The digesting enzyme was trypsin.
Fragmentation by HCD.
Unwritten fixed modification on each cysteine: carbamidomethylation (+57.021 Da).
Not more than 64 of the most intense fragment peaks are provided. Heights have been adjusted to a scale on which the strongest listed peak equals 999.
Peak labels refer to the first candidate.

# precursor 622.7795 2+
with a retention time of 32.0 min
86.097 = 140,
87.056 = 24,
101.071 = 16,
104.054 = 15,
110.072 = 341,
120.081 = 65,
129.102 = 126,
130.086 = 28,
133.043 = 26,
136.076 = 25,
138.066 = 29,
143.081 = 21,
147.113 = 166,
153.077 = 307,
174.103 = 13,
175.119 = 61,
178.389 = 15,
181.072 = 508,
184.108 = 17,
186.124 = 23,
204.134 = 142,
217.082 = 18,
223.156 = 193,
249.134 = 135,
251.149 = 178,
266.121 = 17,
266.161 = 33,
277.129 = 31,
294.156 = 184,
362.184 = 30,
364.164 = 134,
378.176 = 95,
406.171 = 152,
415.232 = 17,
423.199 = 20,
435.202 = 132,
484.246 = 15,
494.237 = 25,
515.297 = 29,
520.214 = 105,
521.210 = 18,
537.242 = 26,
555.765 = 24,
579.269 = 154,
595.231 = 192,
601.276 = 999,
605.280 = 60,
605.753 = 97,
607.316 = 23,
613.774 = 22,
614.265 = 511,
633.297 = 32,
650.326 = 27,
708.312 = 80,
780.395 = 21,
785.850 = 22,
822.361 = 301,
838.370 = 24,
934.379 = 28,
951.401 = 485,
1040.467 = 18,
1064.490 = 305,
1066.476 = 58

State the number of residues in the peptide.
10 residues in total.

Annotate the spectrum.
147.113: y1 +K, 204.134: y2 +G, 364.164: y3 +C, 435.202: y4 +A, 595.231: y5 +C, 708.312: y6 +I, 822.361: y7 +N, 951.401: y8 +E, 1064.490: y9 +I, 181.072: b1 +[+43.0058]-H, 294.156: b2 +I, 423.199: b3 +E, 537.242: b4 +N, 650.326: b5 +I, 521.210: b8++ +CAC, 129.102: y1-H2O, 130.086: y1-NH3, 186.124: y2-H2O, 934.379: y8-NH3, 520.214: b4-NH3, 633.297: b5-NH3, 153.077: a1, 266.161: a2, 613.774: p-H2O++, 614.265: p-NH3++, 86.097: Imm-L/I, 87.056: Imm-N, 110.072: Imm-H, 133.043: Imm-C(cam)

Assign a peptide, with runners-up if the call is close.
[+43.0058]-HIENICACGK (confidence 0.99)

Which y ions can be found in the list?
y1, y2, y3, y4, y5, y6, y7, y8 and y9.

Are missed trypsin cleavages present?
None present.